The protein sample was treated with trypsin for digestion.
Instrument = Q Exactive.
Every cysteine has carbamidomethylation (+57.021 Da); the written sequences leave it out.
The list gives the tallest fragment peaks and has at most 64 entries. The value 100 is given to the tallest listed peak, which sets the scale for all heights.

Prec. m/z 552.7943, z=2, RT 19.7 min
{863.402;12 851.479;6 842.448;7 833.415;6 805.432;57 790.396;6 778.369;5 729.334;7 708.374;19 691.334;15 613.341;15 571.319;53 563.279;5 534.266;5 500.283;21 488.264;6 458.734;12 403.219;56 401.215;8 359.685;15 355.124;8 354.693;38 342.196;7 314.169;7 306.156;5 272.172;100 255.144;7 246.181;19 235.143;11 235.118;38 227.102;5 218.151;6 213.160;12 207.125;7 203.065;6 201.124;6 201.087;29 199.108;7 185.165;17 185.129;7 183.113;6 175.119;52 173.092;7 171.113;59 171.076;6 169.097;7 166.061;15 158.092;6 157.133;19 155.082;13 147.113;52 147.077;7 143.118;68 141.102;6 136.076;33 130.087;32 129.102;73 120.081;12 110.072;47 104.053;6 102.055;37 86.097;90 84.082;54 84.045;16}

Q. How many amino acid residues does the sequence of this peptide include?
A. It has 10 residues.

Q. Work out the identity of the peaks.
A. {"175.119": "y1+ +R", "272.172": "y2+ +P", "401.215": "y3+ +E", "500.283": "y4+ +V", "571.319": "y5+ +A", "708.374": "y6+ +H", "354.693": "y6++", "805.432": "y7+ +P", "403.219": "y7++", "171.113": "b2+ +GL", "534.266": "b5+ +EPH", "833.415": "b8+ +AVE", "158.092": "y1-NH3+", "255.144": "y2-NH3+", "458.734": "y8-H2O++", "143.118": "a2+", "199.108": "int. EP-CO", "207.125": "int. PH-CO", "227.102": "int. EP", "235.118": "int. PH", "306.156": "int. PHA", "84.045": "immonium E-H2O", "86.097": "immonium L/I", "102.055": "immonium E", "110.072": "immonium H"}

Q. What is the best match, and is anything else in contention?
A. {"GLEPHAVEPR": "99%"}

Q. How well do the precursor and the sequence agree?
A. Referenced to the computed m/z of 552.7935, the error is +1.5 ppm.

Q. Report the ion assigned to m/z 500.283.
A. It is y4+ at m/z 500.283: the last 4 residues (VEPR), charge 1+.

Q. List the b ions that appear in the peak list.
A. b2, b5 and b8.

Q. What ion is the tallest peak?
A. Assignment for m/z 272.172: y2+, i.e. the last 2 residues (PR), charge 1+.